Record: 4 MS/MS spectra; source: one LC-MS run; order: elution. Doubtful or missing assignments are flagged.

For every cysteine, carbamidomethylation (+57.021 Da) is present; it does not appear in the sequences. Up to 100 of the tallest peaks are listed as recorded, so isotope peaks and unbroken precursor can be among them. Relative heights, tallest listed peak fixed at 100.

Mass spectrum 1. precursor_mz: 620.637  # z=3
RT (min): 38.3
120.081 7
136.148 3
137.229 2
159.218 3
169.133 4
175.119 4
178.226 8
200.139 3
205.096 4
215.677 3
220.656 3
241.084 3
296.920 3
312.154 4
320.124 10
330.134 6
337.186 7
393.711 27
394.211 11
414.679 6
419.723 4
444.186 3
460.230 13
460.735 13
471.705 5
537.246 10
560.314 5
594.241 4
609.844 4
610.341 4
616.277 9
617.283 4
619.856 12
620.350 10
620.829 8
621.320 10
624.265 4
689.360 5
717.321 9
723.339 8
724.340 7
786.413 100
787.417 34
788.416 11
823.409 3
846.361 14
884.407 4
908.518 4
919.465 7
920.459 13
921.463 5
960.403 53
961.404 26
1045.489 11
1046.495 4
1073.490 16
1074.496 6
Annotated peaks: 175.12 [y1], 393.71 [y7^2], 394.21 [y7^2 M+1], 414.68 [b7-H2O^2], 471.71 [b8-H2O^2], 537.25 [b9^2], 560.31 [y5], 616.28 [b5], 617.28 [b5 M+1], 689.36 [y6], 717.32 [b6], 786.41 [y7], 787.42 [y7 M+1], 788.42 [y7 M+2], 846.36 [b7], 960.40 [b8], 961.40 [b8 M+1], 1045.49 [a9], 1046.50 [a9 M+1], 1073.49 [b9], 1074.50 [b9 M+1]
Candidate: RSEQDTENIPENSLAR as its M+1 isotope (confident)

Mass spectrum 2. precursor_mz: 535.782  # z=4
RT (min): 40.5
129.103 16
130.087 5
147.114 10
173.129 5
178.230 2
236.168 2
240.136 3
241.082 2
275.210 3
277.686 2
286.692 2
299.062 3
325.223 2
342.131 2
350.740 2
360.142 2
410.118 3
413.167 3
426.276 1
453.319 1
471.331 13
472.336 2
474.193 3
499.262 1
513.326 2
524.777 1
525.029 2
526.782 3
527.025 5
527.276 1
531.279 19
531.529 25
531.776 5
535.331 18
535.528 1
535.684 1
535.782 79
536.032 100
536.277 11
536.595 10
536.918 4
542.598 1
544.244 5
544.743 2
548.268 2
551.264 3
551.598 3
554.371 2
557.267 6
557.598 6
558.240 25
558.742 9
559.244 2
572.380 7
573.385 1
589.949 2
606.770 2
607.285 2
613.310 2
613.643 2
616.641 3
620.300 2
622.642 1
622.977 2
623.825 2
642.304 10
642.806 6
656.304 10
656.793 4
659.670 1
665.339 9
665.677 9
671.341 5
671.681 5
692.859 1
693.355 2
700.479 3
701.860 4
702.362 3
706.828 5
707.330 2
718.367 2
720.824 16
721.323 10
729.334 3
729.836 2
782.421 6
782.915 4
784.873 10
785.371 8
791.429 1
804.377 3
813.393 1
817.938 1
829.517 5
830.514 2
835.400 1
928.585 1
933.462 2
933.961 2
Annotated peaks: 129.10 [y1-H2O], 130.09 [y1-NH3], 147.11 [y1], 236.17 [y4^2], 240.14 [internal-APA], 275.21 [y2], 277.69 [y5-H2O^2], 286.69 [y5^2], 325.22 [internal-PVK], 350.74 [y6^2], 426.28 [internal-KTPV], 453.32 [y4-H2O], 471.33 [y4], 472.34 [y4 M+1], 513.33 [y9^2], 531.28 [parent-H2O^4], 531.53 [parent-NH3^4], 531.78 [parent-NH3^4 M+1], 535.78 [parent^4], 536.03 [parent^4 M+1], 554.37 [y5-H2O], 572.38 [y5], 573.39 [y5 M+1], 665.34 [b20^3], 665.68 [b20^3 M+1], 700.48 [y6], 784.87 [b16^2], 785.37 [b16^2 M+1], 829.52 [y7], 830.51 [y7 M+1], 835.40 [b17^2], 928.59 [y8], 933.46 [b19^2], 933.96 [b19^2 M+1]
Candidate: S[+79.9663]ETAPAAPAAPAPVEKTPVKK (tentative); or SET[+79.9663]APAAPAAPAPVEKTPVKK (doubtful)

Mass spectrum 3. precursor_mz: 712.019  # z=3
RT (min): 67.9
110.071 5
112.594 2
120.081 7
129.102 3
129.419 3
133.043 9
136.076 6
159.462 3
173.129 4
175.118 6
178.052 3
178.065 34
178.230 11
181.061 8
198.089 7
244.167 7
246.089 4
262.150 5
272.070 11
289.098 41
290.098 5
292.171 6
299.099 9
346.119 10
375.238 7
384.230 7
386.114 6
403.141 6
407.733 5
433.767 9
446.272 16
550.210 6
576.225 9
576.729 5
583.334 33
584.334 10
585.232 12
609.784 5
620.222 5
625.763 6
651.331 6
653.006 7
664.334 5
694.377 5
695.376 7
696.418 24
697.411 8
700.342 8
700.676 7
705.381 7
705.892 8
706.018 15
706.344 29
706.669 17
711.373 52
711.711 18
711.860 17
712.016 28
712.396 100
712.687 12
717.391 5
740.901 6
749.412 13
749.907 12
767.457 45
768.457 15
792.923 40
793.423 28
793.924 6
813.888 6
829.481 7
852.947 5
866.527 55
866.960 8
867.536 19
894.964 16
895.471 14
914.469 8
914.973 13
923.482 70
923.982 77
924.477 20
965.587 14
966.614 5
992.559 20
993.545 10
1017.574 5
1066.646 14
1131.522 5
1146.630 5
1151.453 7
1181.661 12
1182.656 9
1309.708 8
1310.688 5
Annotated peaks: 110.07 [immonium H], 120.08 [immonium F], 133.04 [a1], 175.12 [y1], 262.15 [y2], 272.07 [b2-NH3], 289.10 [b2], 290.10 [b2 M+1], 292.17 [y5^2], 346.12 [b3], 375.24 [y3], 384.23 [y7^2], 386.11 [b4-NH3], 403.14 [b4], 433.77 [y8^2], 446.27 [y4], 550.21 [b5], 583.33 [y5], 584.33 [y5 M+1], 620.22 [b6-NH3], 696.42 [y6], 705.89 [y13^2], 706.02 [parent-H2O^3], 706.34 [parent-NH3^3], 712.02 [parent^3], 740.90 [y14-NH3^2], 749.41 [y14^2], 749.91 [y14^2 M+1], 767.46 [y7], 768.46 [y7 M+1], 792.92 [y15^2], 793.42 [y15^2 M+1], 793.92 [y15^2 M+2], 866.53 [y8], 867.54 [y8 M+1], 894.96 [y17^2], 895.47 [y17^2 M+1], 914.47 [y18-H2O^2], 914.97 [y18-NH3^2], 923.48 [y18^2], 923.98 [y18^2 M+1], 924.48 [y18^2 M+2], 965.59 [y9], 1066.65 [y10], 1151.45 [b11-H2O], 1181.66 [y11], 1182.66 [y11 M+1], 1309.71 [y12]
Candidate: CQGGFSSTQDTVVALHALSR (confident)

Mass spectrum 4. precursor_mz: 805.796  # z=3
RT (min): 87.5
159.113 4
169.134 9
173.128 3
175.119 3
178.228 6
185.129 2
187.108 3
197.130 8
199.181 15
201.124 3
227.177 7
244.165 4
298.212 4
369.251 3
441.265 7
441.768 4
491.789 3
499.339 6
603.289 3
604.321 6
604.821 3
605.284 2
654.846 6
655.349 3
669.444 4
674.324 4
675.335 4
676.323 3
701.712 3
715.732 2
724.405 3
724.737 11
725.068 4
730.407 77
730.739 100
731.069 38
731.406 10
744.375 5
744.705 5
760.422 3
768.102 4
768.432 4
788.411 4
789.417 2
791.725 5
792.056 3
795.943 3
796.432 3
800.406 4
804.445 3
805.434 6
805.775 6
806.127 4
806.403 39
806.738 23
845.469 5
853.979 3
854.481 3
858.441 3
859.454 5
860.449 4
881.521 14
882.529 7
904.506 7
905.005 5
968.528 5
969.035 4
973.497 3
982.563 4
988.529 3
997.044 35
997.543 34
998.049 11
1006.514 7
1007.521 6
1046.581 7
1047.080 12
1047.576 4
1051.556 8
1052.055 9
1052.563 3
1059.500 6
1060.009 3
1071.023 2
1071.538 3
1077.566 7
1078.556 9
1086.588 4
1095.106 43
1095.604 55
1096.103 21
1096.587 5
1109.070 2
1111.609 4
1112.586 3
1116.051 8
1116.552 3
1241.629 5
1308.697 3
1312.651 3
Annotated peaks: none
Candidate: none found

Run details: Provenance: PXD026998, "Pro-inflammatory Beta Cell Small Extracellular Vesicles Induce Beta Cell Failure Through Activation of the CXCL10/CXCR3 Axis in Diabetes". Material from Mus musculus was analysed. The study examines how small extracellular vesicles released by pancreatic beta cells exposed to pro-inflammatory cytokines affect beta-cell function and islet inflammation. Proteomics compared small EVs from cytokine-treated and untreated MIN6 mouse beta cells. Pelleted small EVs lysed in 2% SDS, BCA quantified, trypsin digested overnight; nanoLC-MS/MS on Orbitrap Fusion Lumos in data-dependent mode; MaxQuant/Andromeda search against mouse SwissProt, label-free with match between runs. Proteolysis was carried out with trypsin. Tandem mass spectra were obtained on Orbitrap Fusion Lumos by means of HCD fragmentation.